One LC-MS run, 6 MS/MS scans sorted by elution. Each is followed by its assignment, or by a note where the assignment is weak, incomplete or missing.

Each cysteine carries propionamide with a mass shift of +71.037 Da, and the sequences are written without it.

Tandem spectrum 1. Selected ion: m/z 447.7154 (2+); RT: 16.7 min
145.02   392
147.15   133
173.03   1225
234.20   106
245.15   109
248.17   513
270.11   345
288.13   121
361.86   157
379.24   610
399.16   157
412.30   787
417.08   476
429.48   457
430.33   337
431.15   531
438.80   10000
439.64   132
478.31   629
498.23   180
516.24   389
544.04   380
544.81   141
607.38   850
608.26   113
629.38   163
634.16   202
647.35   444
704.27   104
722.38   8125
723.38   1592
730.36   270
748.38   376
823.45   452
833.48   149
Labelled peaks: 147.15 (y1); 248.17 (y2); 379.24 (y3); 478.31 (y4); 607.38 (y5); 722.38 (y6); 823.45 (y7); 412.30 (y7²⁺); 173.03 (b2); 288.13 (b3); 417.08 (b4); 516.24 (b5); 647.35 (b6); 748.38 (b7); 270.11 (b3-H2O); 399.16 (b4-H2O); 498.23 (b5-H2O); 730.36 (b7-H2O); 145.02 (a2); 438.80 (precursor-H2O²⁺); 608.26 (y5 M+1); 723.38 (y6 M+1)
Top candidate: ATDEVMTK
Match confidence: confident, 99%
Runners-up: n/a
PTMs: none
Calculated mass: 893.4164 Da
Share of listed intensity explained: 90%
Taxon: Clostridioides difficile

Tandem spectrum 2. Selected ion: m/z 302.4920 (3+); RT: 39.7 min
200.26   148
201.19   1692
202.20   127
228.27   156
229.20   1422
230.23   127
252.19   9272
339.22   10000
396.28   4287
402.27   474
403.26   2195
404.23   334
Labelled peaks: 402.27 (b3)
Top candidate: RACEISR
Match confidence: leaning, 70%
Runners-up: n/a

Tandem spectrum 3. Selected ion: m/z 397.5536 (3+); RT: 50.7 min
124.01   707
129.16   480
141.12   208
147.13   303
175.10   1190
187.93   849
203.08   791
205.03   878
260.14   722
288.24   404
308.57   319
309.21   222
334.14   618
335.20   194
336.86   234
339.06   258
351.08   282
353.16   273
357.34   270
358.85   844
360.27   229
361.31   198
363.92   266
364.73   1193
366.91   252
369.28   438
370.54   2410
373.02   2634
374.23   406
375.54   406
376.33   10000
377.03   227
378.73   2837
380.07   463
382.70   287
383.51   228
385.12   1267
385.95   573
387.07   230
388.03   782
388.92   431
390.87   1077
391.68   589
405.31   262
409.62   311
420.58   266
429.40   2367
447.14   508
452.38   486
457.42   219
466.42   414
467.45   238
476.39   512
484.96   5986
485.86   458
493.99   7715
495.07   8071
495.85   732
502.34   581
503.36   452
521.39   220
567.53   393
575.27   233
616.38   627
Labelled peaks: 147.13 (y1); 260.14 (y2); 502.34 (y4); 616.38 (y5); 373.02 (y6²⁺); 429.40 (y7²⁺); 493.99 (y8²⁺); 378.73 (y9³⁺); 205.03 (b2); 334.14 (b3); 447.14 (b4); 575.27 (b5); 484.96 (y8-H2O²⁺)
Top candidate: GM[Oxidation]ELKNELLK
Match confidence: confident, 99%
Runners-up: n/a
PTMs: oxidation on M2
Calculated mass: 1189.6377 Da
Share of listed intensity explained: 38%
Taxon: Clostridioides difficile

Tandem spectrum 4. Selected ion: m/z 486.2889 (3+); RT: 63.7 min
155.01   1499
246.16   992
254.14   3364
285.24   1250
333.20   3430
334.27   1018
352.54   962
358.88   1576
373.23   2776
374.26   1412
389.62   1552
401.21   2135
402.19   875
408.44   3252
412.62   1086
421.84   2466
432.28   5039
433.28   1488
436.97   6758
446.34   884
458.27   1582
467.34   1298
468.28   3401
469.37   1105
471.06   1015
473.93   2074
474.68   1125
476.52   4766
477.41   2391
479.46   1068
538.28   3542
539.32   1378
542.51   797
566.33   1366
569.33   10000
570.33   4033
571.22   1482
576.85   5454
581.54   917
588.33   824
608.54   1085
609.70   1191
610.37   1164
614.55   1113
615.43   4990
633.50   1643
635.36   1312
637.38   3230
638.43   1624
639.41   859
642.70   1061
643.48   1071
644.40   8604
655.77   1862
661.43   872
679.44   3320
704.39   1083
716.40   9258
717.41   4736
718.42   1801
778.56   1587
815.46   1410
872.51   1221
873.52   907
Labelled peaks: 246.16 (y2); 615.43 (y5); 778.56 (y6); 389.62 (y6²⁺); 446.34 (y7²⁺); 608.54 (y10²⁺); 566.33 (b5); 679.44 (b6); 421.84 (b7²⁺); 542.51 (b9²⁺)
Top candidate: QLPLNLYQIQVK
Match confidence: fairly confident, 90%
Runners-up: n/a
PTMs: none
Calculated mass: 1455.8449 Da
Share of listed intensity explained: 13%
Taxon: Clostridioides difficile

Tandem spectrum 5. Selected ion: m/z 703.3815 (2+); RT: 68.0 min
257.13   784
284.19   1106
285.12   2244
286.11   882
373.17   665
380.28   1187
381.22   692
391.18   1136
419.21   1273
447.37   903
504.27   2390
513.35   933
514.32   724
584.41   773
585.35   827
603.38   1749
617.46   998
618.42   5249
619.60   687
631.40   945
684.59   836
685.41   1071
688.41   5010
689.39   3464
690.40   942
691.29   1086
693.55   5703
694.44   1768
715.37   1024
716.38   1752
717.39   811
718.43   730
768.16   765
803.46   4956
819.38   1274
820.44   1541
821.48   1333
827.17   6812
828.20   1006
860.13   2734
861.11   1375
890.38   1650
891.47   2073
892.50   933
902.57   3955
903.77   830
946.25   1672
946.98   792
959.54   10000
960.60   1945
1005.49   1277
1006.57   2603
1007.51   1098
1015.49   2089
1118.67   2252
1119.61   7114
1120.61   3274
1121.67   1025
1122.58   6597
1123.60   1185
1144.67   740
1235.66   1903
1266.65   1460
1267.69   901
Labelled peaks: 391.18 (y3); 617.46 (y5); 688.41 (y6); 803.46 (y7); 959.54 (y9); 1122.58 (y10); 1235.66 (y11); 618.42 (y11²⁺); 284.19 (b3); 447.37 (b4); 603.38 (b6); 718.43 (b7); 1015.49 (b10); 1144.67 (b11); 373.17 (y3-H2O); 585.35 (b6-H2O); 419.21 (a4); 504.27 (y4 or b5); 902.57 (y8 or b9); 960.60 (y9 M+1); 1123.60 (y10 M+1)
Top candidate: VALYGVDALIEDK
Match confidence: confident, 99%
Runners-up: n/a
PTMs: none
Calculated mass: 1404.7500 Da
Share of listed intensity explained: 43%
Taxon: Clostridioides difficile

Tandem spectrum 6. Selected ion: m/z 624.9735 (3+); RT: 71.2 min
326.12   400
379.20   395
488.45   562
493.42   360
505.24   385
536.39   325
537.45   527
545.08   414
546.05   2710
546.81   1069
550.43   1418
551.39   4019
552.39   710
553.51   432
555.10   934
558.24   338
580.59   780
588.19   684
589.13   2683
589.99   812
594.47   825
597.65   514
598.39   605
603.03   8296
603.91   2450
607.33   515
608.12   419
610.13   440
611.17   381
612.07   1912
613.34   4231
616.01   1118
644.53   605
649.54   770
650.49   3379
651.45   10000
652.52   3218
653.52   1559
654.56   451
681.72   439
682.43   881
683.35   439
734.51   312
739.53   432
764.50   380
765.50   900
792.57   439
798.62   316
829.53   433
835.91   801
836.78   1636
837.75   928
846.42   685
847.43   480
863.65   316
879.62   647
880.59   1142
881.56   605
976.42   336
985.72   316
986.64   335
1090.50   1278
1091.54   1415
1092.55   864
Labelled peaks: 650.49 (y5); 555.10 (y9²⁺); 612.07 (y10²⁺); 537.45 (b4); 651.45 (b5); 764.50 (b6); 505.24 (y4-NH3); 1091.54 (y9-H2O); 603.03 (y10-H2O²⁺ or b10-H2O²⁺); 652.52 (b5 M+1); 1092.55 (y9-H2O M+1)
Top candidate: FFIENLNEDTKEM[Oxidation]VK
Match confidence: leaning, 75%
Runners-up: n/a

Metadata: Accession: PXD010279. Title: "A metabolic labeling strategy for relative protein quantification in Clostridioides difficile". The specimen is from Clostridioides difficile 630. The study establishes 15N metabolic labeling for relative protein quantification in Clostridioides difficile 630Δerm. Cytosolic proteomes of cells grown in complex medium (BHI) and two minimal media (CDMM, CDCM), harvested in late exponential and early stationary phase in biological triplicates, were spiked with a 15N-labelled heavy standard and compared with label-free quantification (NSAF, LFQ). Conditions of this sample: strain: 630Δerm; material: cells; extract: cytosolic protein fraction; medium: brain heart infusion (BHI) complex medium; time: late exponential phase; internal standard: 15N-labelled cells grown on 15N-CDCM. Cleavage enzyme: trypsin. Measured on LTQ Orbitrap Velos (CID). Fragments were measured at unit resolution, so match them within 0.5 m/z.